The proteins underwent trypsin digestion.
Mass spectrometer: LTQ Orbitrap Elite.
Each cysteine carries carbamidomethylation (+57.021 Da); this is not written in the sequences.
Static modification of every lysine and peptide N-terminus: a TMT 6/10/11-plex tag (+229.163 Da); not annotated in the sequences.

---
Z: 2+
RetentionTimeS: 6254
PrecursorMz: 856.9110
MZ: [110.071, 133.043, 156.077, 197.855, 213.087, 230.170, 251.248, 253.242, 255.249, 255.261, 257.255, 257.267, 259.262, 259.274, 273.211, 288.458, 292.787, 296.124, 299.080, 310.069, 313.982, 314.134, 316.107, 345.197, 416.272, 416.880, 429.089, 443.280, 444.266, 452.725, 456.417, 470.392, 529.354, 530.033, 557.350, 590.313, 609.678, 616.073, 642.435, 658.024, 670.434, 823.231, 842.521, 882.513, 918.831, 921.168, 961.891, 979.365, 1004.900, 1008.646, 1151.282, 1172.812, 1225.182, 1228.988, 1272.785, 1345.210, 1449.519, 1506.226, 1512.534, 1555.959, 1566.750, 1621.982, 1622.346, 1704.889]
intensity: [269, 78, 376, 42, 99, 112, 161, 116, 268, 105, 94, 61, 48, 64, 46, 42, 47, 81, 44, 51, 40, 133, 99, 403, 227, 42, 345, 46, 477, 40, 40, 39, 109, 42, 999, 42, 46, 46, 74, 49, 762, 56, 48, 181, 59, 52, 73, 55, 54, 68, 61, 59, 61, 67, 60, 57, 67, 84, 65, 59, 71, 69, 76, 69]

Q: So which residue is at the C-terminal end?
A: H, histidine.

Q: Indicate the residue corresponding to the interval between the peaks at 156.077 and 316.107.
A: The two peaks differ by 160.030; this matches cysteine (C) with carbamidomethylation, residue mass 160.031.

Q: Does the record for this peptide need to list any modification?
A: Modifications to report: none.

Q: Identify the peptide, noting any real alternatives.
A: DVLLPDTANDNCH
Reliability: confident

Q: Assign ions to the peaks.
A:
imm H: 110.071
imm C(cam): 133.043
y1: 156.077
internal PD: 213.087
tag ion: 230.170
internal PDT-18: 296.124
internal PDT: 314.134
y2: 316.107
b1: 345.197
a2: 416.272
b2: 444.266
a3: 529.354
b3: 557.350
a4: 642.435
b4: 670.434
b6: 882.513

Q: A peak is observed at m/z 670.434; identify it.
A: m/z 670.434 is b4: the first 4 residues (DVLL), charge 1+.

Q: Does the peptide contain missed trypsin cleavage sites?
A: None.

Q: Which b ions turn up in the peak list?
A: b1, b2, b3, b4 and b6.

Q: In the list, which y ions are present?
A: y1 and y2.